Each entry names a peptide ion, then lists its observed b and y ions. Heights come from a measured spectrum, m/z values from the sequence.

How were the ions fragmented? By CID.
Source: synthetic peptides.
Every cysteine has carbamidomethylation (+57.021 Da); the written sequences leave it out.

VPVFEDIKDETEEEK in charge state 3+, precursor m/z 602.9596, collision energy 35
197.128:6% (b2+);276.155:6% (y2+);504.230:6% (y8++);522.274:3% (b9++);560.772:100% (y9++);
572.308:6% (b5+);586.795:6% (b10++);618.286:8% (y10++);635.288:3% (y5+);682.807:11% (y11++);
687.335:53% (b6+);701.840:3% (b12++);756.341:56% (y12++);764.331:6% (y6+);766.362:6% (b13++);
800.419:6% (b7+);805.875:89% (y13++);830.883:3% (b14++);854.402:83% (y14++);879.358:14% (y7+)

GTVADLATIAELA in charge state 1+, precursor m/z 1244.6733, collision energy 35
617.350:5% (y6+);628.330:7% (b7+);729.378:7% (b8+);842.462:37% (b9+);913.499:12% (b10+);
1042.542:49% (b11+);1155.626:100% (b12+)

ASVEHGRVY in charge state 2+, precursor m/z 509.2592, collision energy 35
159.076:3% (b2+);182.081:4% (y1+);258.145:3% (b3+);281.150:6% (y2+);316.169:49% (y5++);
369.188:51% (b7++);380.690:17% (y6++);387.187:8% (b4+);418.722:55% (b8++);430.225:63% (y7++);
437.251:7% (y3+);473.741:43% (y8++);494.272:81% (y4+);524.246:18% (b5+);581.268:3% (b6+);
631.331:100% (y5+);737.369:8% (b7+);760.374:46% (y6+);836.437:3% (b8+);859.442:7% (y7+)

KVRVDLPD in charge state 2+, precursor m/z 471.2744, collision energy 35
228.171:1% (b2+);231.098:87% (y2+);299.687:2% (b5++);344.182:27% (y3+);356.229:7% (b6++);
384.272:4% (b3+);404.756:48% (b7++);407.227:2% (y7++);459.209:3% (y4+);483.340:4% (b4+);
558.277:3% (y5+);598.367:48% (b5+);711.451:100% (b6+);714.378:8% (y6+);813.446:13% (y7+)

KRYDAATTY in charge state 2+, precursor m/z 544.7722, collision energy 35
182.081:15% (y1+);283.129:46% (y2+);285.203:3% (b2+);353.188:5% (b6++);384.177:7% (y3+);
403.711:22% (b7++);448.267:2% (b3+);454.235:100% (b8++);563.294:38% (b4+);634.331:15% (b5+);
705.368:58% (b6+);804.341:2% (y7+);806.416:56% (b7+);907.463:9% (b8+);960.442:4% (y8+)

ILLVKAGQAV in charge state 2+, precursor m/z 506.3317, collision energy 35
189.123:2% (y2+);227.175:34% (b2+);340.259:14% (b3+);374.203:2% (y4+);393.248:8% (y8++);
412.274:3% (b8++);439.328:17% (b4+);445.241:6% (y5+);447.792:12% (b9++);449.790:4% (y9++);
567.423:4% (b5+);573.336:23% (y6+);638.460:2% (b6+);672.404:33% (y7+);695.481:2% (b7+);
785.488:100% (y8+);823.540:6% (b8+);894.577:4% (b9+);898.572:3% (y9+)

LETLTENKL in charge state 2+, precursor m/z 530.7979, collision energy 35
243.134:49% (b2+);252.145:2% (y4++);260.197:6% (y2+);344.182:17% (b3+);359.211:2% (y6++);
374.240:15% (y3+);409.735:17% (y7++);457.266:38% (b4+);465.251:81% (b8++);474.256:19% (y8++);
503.282:23% (y4+);558.313:11% (b5+);604.330:51% (y5+);687.356:12% (b6+);717.414:21% (y6+);
801.399:13% (b7+);818.462:100% (y7+);929.494:17% (b8+);947.504:4% (y8+)

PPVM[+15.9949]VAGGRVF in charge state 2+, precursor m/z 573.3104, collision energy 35
166.086:8% (y1+);195.113:5% (b2+);265.155:6% (y2+);268.153:2% (y5++);294.181:19% (b3+);
353.206:3% (y7++);421.256:3% (y3+);426.723:10% (y8++);441.217:100% (b4+);476.258:27% (y9++);
478.277:8% (y4+);490.771:73% (b10++);524.784:74% (y10++);535.299:52% (y5+);540.285:21% (b5+);
606.336:74% (y6+);611.322:13% (b6+);668.344:5% (b7+);705.404:48% (y7+);725.365:5% (b8+);
852.440:27% (y8+);881.466:3% (b9+);951.508:11% (y9+);980.535:5% (b10+);1048.561:15% (y10+)

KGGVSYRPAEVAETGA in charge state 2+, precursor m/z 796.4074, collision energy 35
248.124:3% (y3+);342.214:3% (b4+);377.167:1% (y4+);429.246:1% (b5+);448.204:2% (y5+);
523.275:6% (b10++);547.272:3% (y6+);572.809:9% (b11++);592.309:4% (b6+);608.328:26% (b12++);
672.849:100% (b13++);675.338:1% (y13++);723.373:86% (b14++);732.360:2% (y15++);748.410:21% (b7+);
751.884:40% (b15++);844.405:7% (y9+);845.463:3% (b8+);916.500:7% (b9+);1000.506:8% (y10+);
1045.542:19% (b10+);1144.611:20% (b11+);1163.569:7% (y11+);1215.648:15% (b12+);1250.601:11% (y12+);
1344.691:12% (b13+);1349.670:1% (y13+);1406.691:3% (y14+);1445.738:1% (b14+);1463.713:17% (y15+)

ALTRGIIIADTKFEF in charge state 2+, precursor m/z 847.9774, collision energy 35
442.277:6% (b4+);499.299:2% (b5+);563.335:6% (b11++);570.292:8% (y4+);612.383:14% (b6+);
627.382:6% (b12++);671.340:48% (y5+);700.917:73% (b13++);705.393:1% (y12++);725.467:38% (b7+);
755.917:4% (y13++);765.438:100% (b14++);786.367:10% (y6+);812.459:3% (y14++);838.551:28% (b8+);
857.404:5% (y7+);909.588:40% (b9+);970.488:12% (y8+);1024.615:98% (b10+);1083.572:6% (y9+);
1125.663:41% (b11+);1196.656:2% (y10+);1253.758:27% (b12+);1400.826:1% (b13+)

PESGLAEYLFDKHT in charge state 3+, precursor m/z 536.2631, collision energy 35
193.113:2% (y3++);227.103:10% (b2+);257.124:6% (y2+);314.135:3% (b3+);324.161:4% (y5++);
371.156:2% (b4+);380.703:6% (y6++);385.219:7% (y3+);462.235:22% (y7++);484.240:5% (b5+);
500.246:9% (y4+);526.756:7% (y8++);555.277:5% (b6+);562.275:4% (y9++);618.817:2% (y10++);
647.315:32% (y5+);684.320:23% (b7+);690.843:100% (y12++);744.362:10% (b13++);755.365:31% (y13++);
760.399:9% (y6+);847.383:17% (b8+);923.462:4% (y7+);960.467:5% (b9+);1222.563:3% (b11+)

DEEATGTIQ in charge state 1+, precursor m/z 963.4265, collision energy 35
418.230:5% (y4+);519.277:16% (y5+);590.314:9% (y6+);603.226:5% (b6+);704.273:28% (b7+);
719.357:5% (y7+);817.357:100% (b8+)